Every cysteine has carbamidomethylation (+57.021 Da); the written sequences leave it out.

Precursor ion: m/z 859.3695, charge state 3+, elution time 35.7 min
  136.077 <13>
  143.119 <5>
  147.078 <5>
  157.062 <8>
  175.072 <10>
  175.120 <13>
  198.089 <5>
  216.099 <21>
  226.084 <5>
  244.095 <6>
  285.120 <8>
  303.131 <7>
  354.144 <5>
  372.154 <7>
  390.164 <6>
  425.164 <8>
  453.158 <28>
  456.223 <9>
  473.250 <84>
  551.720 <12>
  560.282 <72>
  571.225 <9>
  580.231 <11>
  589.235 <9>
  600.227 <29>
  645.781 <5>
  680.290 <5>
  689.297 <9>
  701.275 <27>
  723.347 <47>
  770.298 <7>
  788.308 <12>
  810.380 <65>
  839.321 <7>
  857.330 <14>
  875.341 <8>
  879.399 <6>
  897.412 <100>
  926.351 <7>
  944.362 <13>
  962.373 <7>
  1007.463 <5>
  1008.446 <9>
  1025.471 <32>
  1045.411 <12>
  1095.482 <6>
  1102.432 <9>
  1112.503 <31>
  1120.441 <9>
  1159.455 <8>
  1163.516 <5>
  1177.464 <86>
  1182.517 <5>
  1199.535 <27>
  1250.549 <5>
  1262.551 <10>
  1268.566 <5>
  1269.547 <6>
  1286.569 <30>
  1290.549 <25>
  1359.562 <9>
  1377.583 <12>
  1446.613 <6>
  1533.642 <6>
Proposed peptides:
1. SN(-nh3)MHFTSSSTGGLSSSQSSYSPSNR | 70%
Precursor neutral mass: 2575.087 Da
What each peak is: 897.412 -> y8, 1177.464 -> b12, 473.250 -> y4, 560.282 -> y5, 810.380 -> y7, 723.347 -> y6, 1025.471 -> y9, 1112.503 -> y10, 1286.569 -> y12, 600.227 -> b5, 453.158 -> b4, 1199.535 -> y11, 701.275 -> b6, 1290.549 -> b13, 216.099 -> internal-SQ, 857.330 -> b8-18, 136.077 -> immonium Y, 175.120 -> y1, 944.362 -> b9-18, 1377.583 -> b14, 788.308 -> b7, 551.720 -> b11-18(2+), 1045.411 -> b10-18, 580.231 -> b12-18(2+), 1262.551 -> a13, 175.072 -> internal-SS, 1102.432 -> b11-18, 456.223 -> y4-17, 689.297 -> b14(2+), 589.235 -> b12(2+), 1359.562 -> b14-18, 1008.446 -> y9-17, 1120.441 -> b11, 157.062 -> a2, 875.341 -> b8, 1159.455 -> b12-18, 425.164 -> a4, 285.120 -> internal-SSQ-18, 770.298 -> b7-18, 303.131 -> internal-SSQ, 962.373 -> b9, 390.164 -> internal-SSSQ, 1095.482 -> y10-17, 1446.613 -> b15-18, 879.399 -> y8-18, 1269.547 -> y12-17, 1533.642 -> b16-18, 198.089 -> internal-SQ-18, 1182.517 -> y11-17, 1268.566 -> y12-18, 1007.463 -> y9-18, 147.078 -> internal-SS-28, 680.290 -> b14-18(2+), 645.781 -> b13(2+)

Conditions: Digestion: trypsin. Fragmentation: HCD; instrument: Orbitrap Exploris 480.